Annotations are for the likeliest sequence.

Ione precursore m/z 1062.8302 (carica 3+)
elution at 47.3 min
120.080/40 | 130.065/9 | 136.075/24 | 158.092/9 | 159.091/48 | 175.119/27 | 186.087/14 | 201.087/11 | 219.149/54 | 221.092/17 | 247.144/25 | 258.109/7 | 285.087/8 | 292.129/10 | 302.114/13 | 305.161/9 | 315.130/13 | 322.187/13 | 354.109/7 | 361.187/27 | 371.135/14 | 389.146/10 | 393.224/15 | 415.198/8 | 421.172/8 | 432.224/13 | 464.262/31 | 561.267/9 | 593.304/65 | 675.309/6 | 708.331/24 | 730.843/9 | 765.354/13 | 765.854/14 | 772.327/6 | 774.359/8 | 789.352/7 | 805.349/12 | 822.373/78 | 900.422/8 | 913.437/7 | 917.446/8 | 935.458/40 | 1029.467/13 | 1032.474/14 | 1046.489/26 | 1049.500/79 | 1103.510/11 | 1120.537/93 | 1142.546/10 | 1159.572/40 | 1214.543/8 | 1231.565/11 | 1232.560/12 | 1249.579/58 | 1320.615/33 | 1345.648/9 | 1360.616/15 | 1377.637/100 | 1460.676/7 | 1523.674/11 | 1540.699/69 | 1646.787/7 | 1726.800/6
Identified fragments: y1+ +R at 175.119, y2+ +F at 322.187, y3+ +A at 393.224, y4+ +A at 464.262, y5+ +E at 593.304, y6+ +D at 708.331, y7+ +N at 822.373, y8+ +I at 935.458, y9+ +N at 1049.500, y10+ +A at 1120.537, y11+ +E at 1249.579, y12+ +A at 1320.615, y13+ +G at 1377.637, y14+ +Y at 1540.699, y16+ +SV at 1726.800, b2+ +FV at 247.144, b3+ +N at 361.187, b4+ +A at 432.224, b5+ +E at 561.267, b6+ +N at 675.309, b7+ +N at 789.352, b8+ +K at 917.446, b9+ +E at 1046.489, b10+ +L at 1159.572, b11+ +W at 1345.648, b12+ +D at 1460.676, b12++ at 730.843, b13++ +S at 774.359, b14+ +V at 1646.787, y1-NH3+ at 158.092, y2-NH3+ at 305.161, y7-NH3+ at 805.349, y9-NH3+ at 1032.474, y10-NH3+ at 1103.510, y11-H2O+ at 1231.565, y11-NH3+ at 1232.560, y13-NH3+ at 1360.616, y14-NH3+ at 1523.674, b4-NH3+ at 415.198, b7-NH3+ at 772.327, b8-NH3+ at 900.422, b9-NH3+ at 1029.467, b10-NH3+ at 1142.546, b13-H2O++ at 765.354, a2+ at 219.149, int(NA) at 186.087, int(AE) at 201.087, int(YG) at 221.092, int(GAE) at 258.109, int(YGA) at 292.129, int(WD) at 302.114, int(NAE) at 315.130, int(WDS-H2O) at 371.135, int(WDS) at 389.146, int(YGAE) at 421.172, Imm-F at 120.080, Imm-Y at 136.075, Imm-W at 159.091, b13-H2O++ isotope at 765.854
Call: FVNAENNKELWDSVYGAEANINDEAAFR, 99%
Mods: none | Elemental formula: C140H204N38O48 | Calculated monoisotopic mass: 3185.4690 Da | Bonds covered: 26 of 27 | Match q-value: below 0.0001 | Order not fixed by the main ion series: F1-V2

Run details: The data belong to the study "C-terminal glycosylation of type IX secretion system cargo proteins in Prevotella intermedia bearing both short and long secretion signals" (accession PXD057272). Organism of origin: Prevotella intermedia ATCC 25611 = DSM 20706. The sample: strain: ATCC 25611; medium: brain-heart infusion and tryptic soy broth with hemin, vitamin K and cysteine; time: 24 h growth. Peptides were generated by digestion with trypsin. Instrument used: Orbitrap Fusion Lumos.